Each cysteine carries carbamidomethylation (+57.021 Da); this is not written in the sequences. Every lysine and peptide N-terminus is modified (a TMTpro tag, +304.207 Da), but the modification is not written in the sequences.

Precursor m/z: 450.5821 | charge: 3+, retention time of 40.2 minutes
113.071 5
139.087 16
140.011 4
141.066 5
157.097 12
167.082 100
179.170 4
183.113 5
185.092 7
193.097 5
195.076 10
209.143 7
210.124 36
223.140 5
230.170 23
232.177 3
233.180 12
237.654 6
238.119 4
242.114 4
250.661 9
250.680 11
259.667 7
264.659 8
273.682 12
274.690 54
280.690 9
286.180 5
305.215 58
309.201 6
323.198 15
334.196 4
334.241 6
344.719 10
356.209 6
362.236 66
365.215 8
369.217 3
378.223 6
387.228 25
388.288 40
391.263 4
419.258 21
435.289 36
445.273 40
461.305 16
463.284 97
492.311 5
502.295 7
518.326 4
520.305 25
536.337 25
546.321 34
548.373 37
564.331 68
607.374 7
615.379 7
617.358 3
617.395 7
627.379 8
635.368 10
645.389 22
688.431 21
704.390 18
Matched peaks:
| m/z | ion |
|---|---|
| 548.373 | y2 |
| 274.690 | y2^2 |
| 362.236 | b1 |
| 463.284 | b2 |
| 564.331 | b3 |
| 635.368 | b4 |
| 617.395 | y3-H3PO4 |
| 309.201 | y3-H3PO4^2 |
| 688.431 | y4-H3PO4 |
| 344.719 | y4-H3PO4^2 |
| 445.273 | b2-H2O |
| 546.321 | b3-H2O |
| 617.358 | b4-H2O |
| 704.390 | b5-H3PO4 |
| 334.241 | a1 |
| 435.289 | a2 |
| 536.337 | a3 |
| 607.374 | a4 |
| 305.215 | intact tag |
Candidates: {"GTTAS(+79.97)PK": "high"}
Elemental formula: C43[13C]14H99N10[15N]4O20P
Theoretical neutral mass: 1348.7249 Da
Precursor mass error: -0.3 ppm
Cleavages seen: 5 of 6
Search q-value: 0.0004
Precursor neutral mass: 1348.724 Da
Order not shown by the fragments: P6-K7

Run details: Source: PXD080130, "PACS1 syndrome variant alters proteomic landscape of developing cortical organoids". Organism of origin: Homo sapiens. Conditions of this sample: material: cortical organoids. Digestion was done with trypsin. Fragment spectra were generated by HCD and measured on Orbitrap Fusion Lumos.